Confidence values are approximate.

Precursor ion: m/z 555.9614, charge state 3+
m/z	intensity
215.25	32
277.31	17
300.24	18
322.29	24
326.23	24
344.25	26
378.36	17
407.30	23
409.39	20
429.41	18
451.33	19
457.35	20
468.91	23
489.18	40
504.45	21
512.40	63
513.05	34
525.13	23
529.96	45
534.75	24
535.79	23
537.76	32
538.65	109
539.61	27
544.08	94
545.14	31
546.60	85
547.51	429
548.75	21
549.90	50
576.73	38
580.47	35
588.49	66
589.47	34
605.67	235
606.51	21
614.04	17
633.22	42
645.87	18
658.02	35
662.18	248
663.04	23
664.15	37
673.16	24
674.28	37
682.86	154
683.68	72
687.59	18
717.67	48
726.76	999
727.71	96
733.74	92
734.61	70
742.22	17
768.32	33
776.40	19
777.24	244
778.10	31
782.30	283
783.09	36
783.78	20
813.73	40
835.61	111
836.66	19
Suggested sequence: LTEISVSDKLEEFR, almost certain
Molecular formula: C73H120N18O26 | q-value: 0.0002 | Measured neutral mass: 1664.862 Da | Order not fixed by the main ion series: S5-S7, D8-L10, E11-R14
Assignments:
215.25	32	b2
277.31	17	?
300.24	18	?
322.29	24	?
326.23	24	?
344.25	26	b3
378.36	17	?
407.30	23	?
409.39	20	?
429.41	18	?
451.33	19	?
457.35	20	b4
468.91	23	y7 2+
489.18	40	?
504.45	21	?
512.40	63	?
513.05	34	?
525.13	23	?
529.96	45	?
534.75	24	?
535.79	23	?
537.76	32	?
538.65	109	?
539.61	27	?
544.08	94	b10 2+
545.14	31	?
546.60	85	?
547.51	429	?
548.75	21	?
549.90	50	?
576.73	38	?
580.47	35	?
588.49	66	?
589.47	34	?
605.67	235	y10 2+
606.51	21	?
614.04	17	?
633.22	42	?
645.87	18	?
658.02	35	?
662.18	248	y11 2+
663.04	23	?
664.15	37	?
673.16	24	?
674.28	37	?
682.86	154	?
683.68	72	?
687.59	18	?
717.67	48	?
726.76	999	y12 2+
727.71	96	?
733.74	92	?
734.61	70	?
742.22	17	?
768.32	33	?
776.40	19	?
777.24	244	y13 2+
778.10	31	?
782.30	283	?
783.09	36	?
783.78	20	?
813.73	40	?
835.61	111	?
836.66	19	?

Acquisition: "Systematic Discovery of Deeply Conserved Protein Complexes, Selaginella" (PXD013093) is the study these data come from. Sampled organism(s): Selaginella moellendorffii. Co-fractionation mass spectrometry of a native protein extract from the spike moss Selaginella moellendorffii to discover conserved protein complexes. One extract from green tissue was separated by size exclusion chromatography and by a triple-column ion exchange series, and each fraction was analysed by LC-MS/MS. The sample: run type: fraction series; material: green tissue; extract: native protein extract, size exclusion chromatography; fraction: SEC fraction 23. Protease for the digest: trypsin. The measurements were made on Orbitrap Fusion Lumos. The fragment scans are low resolution (about ±0.5 m/z).